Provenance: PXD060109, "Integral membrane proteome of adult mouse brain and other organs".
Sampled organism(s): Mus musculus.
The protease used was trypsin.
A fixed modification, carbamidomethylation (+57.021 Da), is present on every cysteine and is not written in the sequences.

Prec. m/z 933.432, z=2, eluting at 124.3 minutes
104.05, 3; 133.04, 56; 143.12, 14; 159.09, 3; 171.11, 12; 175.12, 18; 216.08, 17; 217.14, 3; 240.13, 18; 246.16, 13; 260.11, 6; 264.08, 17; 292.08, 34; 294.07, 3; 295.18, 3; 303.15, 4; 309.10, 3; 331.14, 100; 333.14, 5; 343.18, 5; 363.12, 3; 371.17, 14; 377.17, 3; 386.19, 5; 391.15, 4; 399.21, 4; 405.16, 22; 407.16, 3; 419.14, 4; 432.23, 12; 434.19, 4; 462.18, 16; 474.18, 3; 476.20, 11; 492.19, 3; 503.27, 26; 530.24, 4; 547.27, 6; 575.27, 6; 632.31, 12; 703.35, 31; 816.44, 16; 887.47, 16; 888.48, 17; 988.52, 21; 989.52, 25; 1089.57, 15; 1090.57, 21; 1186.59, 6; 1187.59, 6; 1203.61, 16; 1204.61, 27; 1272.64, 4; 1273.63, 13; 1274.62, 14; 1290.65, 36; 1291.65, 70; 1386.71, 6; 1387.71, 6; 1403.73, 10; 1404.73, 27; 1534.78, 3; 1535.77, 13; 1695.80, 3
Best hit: VGCNVLDTVDMVDCLR 60% / AMLCRQPEASSSSQASR 10%
Different peptides fit this precursor.
Precursor neutral mass: 1864.849 Da
Ion assignments (first sequence):
104.05, 3 "imm. M"; 133.04, 56 "imm. C(cam)"; 143.12, 14 "unassigned"; 159.09, 3 "unassigned"; 171.11, 12 "unassigned"; 175.12, 18 "y(1)"; 216.08, 17 "unassigned"; 217.14, 3 "unassigned"; 240.13, 18 "unassigned"; 246.16, 13 "unassigned"; 260.11, 6 "unassigned"; 264.08, 17 "unassigned"; 292.08, 34 "unassigned"; 294.07, 3 "unassigned"; 295.18, 3 "unassigned"; 303.15, 4 "unassigned"; 309.10, 3 "unassigned"; 331.14, 100 "unassigned"; 333.14, 5 "unassigned"; 343.18, 5 "unassigned"; 363.12, 3 "unassigned"; 371.17, 14 "unassigned"; 377.17, 3 "unassigned"; 386.19, 5 "unassigned"; 391.15, 4 "unassigned"; 399.21, 4 "unassigned"; 405.16, 22 "unassigned"; 407.16, 3 "unassigned"; 419.14, 4 "unassigned"; 432.23, 12 "unassigned"; 434.19, 4 "unassigned"; 462.18, 16 "unassigned"; 474.18, 3 "unassigned"; 476.20, 11 "unassigned"; 492.19, 3 "unassigned"; 503.27, 26 "unassigned"; 530.24, 4 "b(5)"; 547.27, 6 "unassigned"; 575.27, 6 "unassigned"; 632.31, 12 "unassigned"; 703.35, 31 "unassigned"; 816.44, 16 "unassigned"; 887.47, 16 "unassigned"; 888.48, 17 "unassigned"; 988.52, 21 "unassigned"; 989.52, 25 "unassigned"; 1089.57, 15 "unassigned"; 1090.57, 21 "unassigned"; 1186.59, 6 "unassigned"; 1187.59, 6 "unassigned"; 1203.61, 16 "unassigned"; 1204.61, 27 "unassigned"; 1272.64, 4 "unassigned"; 1273.63, 13 "unassigned"; 1274.62, 14 "unassigned"; 1290.65, 36 "unassigned"; 1291.65, 70 "unassigned"; 1386.71, 6 "unassigned"; 1387.71, 6 "unassigned"; 1403.73, 10 "unassigned"; 1404.73, 27 "unassigned"; 1534.78, 3 "unassigned"; 1535.77, 13 "unassigned"; 1695.80, 3 "unassigned"
Probably mixed in: AVCMLSNTTAIAEAWAR (2+, m/z 932.96): b(2) = 171.11 | y(2) = 246.16 | b(3) = 331.14 | y(3) = 432.23 | b(4) = 462.18 | y(4) = 503.27 | b(5) = 575.27 | y(5) = 632.31 | y(6) = 703.35 | y(7) = 816.44 | y(8) = 887.47 | y(9) = 988.52 | y(10) = 1089.57 | y(11) = 1203.61 | y(12) = 1290.65 | y(13) = 1403.73 | y(14) = 1534.78